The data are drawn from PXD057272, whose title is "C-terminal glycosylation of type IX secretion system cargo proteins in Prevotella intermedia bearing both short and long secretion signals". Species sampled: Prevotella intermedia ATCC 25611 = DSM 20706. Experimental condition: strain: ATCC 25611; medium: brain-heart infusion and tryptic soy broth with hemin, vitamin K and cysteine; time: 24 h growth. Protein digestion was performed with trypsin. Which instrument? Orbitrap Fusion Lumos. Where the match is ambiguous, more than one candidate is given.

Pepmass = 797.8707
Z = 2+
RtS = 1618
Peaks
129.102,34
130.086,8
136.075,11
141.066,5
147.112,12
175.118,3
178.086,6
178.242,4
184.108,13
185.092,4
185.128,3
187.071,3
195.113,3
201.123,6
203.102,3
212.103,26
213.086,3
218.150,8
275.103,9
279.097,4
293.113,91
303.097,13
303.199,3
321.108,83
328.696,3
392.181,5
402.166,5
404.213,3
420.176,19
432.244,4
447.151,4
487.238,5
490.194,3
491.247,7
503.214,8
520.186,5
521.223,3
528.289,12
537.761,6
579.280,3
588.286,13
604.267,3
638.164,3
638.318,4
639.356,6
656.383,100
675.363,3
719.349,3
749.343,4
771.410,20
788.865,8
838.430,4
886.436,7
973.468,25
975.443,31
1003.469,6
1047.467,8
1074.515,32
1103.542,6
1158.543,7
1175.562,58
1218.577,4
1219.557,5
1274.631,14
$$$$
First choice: [+42.0106]-DYVTTSDDPQQRK
Estimated confidence: moderate
Other candidates: -
Precursor neutral mass: 1593.727 Da
Assignments:
129.102,y1-H2O
130.086,y1-NH3
136.075,imm(Y)
147.112,y1
185.092,int. DP-CO
201.123,int. VT
203.102,int. TT
213.086,int. DP
293.113,a2
303.097,b2-H2O
321.108,b2
392.181,a3
402.166,b3-H2O
420.176,b3
487.238,y8++
503.214,b4-H2O
521.223,b4
537.761,y9++
579.280,y10-H2O++
588.286,y10++
639.356,y5-NH3
656.383,y5
719.349,y12++
771.410,y6
788.865,prec-H2O++
886.436,y7
973.468,y8
1074.515,y9
1158.543,y10-NH3
1175.562,y10
1274.631,y11